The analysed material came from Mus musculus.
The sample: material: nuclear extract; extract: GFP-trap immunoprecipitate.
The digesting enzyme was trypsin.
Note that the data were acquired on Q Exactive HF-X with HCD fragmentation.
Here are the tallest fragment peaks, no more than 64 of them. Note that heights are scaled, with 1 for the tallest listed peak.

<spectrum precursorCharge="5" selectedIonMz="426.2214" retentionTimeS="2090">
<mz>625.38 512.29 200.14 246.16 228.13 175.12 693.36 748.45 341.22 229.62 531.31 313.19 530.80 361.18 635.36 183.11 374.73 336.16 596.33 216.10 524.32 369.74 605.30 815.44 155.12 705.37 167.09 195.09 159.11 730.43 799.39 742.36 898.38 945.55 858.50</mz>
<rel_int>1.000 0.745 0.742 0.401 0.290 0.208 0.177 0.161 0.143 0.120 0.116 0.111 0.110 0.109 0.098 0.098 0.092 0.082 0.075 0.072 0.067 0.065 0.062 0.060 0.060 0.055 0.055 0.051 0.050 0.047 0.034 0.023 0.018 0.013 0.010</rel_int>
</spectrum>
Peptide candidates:
1. RAPGPRPLSAGMHGHFPDAR	99%
Modifications: none
Molecular formula: C92H143N33O24S
Theoretical neutral mass: 2126.0704 Da
Share of listed intensity explained: 26%
Bonds covered: 8 of 19
Protein: Protein Shroom3 (Shroom3, Q9QXN0)
Protein's organism: Mus musculus
Marked peaks: [(175.12, "y1"), (216.10, "internal-SAG"), (229.62, "y4²⁺"), (246.16, "y2"), (361.18, "y3"), (530.80, "b11²⁺"), (531.31, "b11²⁺+i"), (596.33, "b12²⁺"), (693.36, "b14²⁺"), (742.36, "y6"), (799.39, "y7")]